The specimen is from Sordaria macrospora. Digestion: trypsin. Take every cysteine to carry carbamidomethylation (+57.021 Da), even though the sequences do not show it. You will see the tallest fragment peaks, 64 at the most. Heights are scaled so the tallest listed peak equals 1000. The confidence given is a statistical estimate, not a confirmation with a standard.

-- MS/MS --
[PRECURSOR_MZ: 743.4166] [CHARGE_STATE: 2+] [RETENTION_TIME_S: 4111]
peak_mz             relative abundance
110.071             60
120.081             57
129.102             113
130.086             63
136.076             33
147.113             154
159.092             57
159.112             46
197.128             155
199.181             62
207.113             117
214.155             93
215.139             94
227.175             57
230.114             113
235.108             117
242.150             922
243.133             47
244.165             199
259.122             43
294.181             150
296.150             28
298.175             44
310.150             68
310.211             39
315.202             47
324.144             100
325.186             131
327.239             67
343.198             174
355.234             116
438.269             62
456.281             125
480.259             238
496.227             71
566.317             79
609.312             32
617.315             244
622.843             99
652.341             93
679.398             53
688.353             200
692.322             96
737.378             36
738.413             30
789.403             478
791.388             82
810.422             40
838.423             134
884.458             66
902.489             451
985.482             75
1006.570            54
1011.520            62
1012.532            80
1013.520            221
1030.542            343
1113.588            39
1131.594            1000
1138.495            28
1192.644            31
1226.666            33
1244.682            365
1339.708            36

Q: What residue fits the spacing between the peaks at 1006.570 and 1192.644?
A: They sit 186.074 apart, and that matches tryptophan (W) (residue mass 186.079).

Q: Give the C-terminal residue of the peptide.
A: That is lysine (K).

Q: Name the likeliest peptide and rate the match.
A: GAILTQLTAHWFK
Match confidence: 0.99

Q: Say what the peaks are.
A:
| m/z | ion |
|---|---|
| 1131.594 | y9 |
| 242.150 | b3 |
| 789.403 | y6 |
| 902.489 | y7 |
| 1244.682 | y10 |
| 1030.542 | y8 |
| 617.315 | y4 |
| 480.259 | y3 |
| 1013.520 | y8-NH3 |
| 688.353 | y5 |
| 343.198 | int(LTQ) |
| 197.128 | int(LT-H2O) |
| 147.113 | y1 |
| 294.181 | y2 |
| 325.186 | int(LTQ-H2O) |
| 456.281 | b5 |
| 355.234 | b4 |
| 129.102 | y1-H2O |
| 230.114 | int(TQ) |
| 324.144 | int(HW) |
| 622.843 | y10++ |
| 215.139 | int(LT) |
| 214.155 | a3 |
| 1012.532 | y8-H2O |
| 496.227 | int(TAHW) |
| 310.150 | int(TAH) |
| 327.239 | a4 |
| 130.086 | y1-NH3 |
| 438.269 | b5-H2O |
| 199.181 | int(IL-CO) |
| 110.071 | imm H |
| 159.092 | imm W |
| 120.081 | imm F |
| 227.175 | int(IL) |
| 1006.570 | b10 |
| 1113.588 | y9-H2O |
| 1339.708 | b12 |
| 1226.666 | y10-H2O |
| 1192.644 | b11 |
| 296.150 | int(HW-CO) |